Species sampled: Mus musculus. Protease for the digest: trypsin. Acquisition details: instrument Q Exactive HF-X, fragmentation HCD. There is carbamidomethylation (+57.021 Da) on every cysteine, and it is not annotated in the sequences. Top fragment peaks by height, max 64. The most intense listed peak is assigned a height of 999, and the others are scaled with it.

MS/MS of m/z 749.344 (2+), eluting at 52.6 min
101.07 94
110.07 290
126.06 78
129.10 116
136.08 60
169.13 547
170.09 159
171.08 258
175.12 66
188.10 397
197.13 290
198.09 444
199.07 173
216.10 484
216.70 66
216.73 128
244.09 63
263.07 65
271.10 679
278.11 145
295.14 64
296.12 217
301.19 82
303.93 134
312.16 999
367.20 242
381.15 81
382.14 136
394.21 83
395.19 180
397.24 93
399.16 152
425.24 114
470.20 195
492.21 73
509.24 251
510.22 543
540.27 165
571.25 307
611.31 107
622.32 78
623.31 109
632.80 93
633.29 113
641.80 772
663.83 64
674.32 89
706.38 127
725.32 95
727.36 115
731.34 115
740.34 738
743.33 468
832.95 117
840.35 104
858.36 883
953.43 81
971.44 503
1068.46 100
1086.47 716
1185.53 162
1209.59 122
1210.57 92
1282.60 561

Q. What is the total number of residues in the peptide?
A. 14 residues in total.

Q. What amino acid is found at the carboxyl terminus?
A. D, aspartate.

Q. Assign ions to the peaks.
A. 271.10 y2 | 399.16 y3 | 470.20 y4 | 571.25 y5 | 743.33 y7 | 858.36 y8 | 971.44 y9 | 1086.47 y10 | 1185.53 y11 | 1282.60 y12 | 641.80 y12++ | 216.10 b2 | 381.15 y3-H2O | 382.14 y3-NH3 | 725.32 y7-H2O | 840.35 y8-H2O | 953.43 y9-H2O | 1068.46 y10-H2O | 632.80 y12-H2O++ | 633.29 y12-NH3++ | 198.09 b2-H2O | 199.07 b2-NH3 | 295.14 b3-H2O | 296.12 b3-NH3 | 394.21 b4-H2O | 395.19 b4-NH3 | 509.24 b5-H2O | 510.22 b5-NH3 | 622.32 b6-H2O | 623.31 b6-NH3 | 674.32 b13-NH3++ | 101.07 a1 | 188.10 a2 | 740.34 prec-H2O++ | 169.13 int(PV-CO) | 197.13 int(PV) | 312.16 int(PVD) | 425.24 int(PVDI) | 540.27 int(PVDID) | 110.07 imm(H)

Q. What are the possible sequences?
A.
1) QSPVDIDTATAQHD (99%)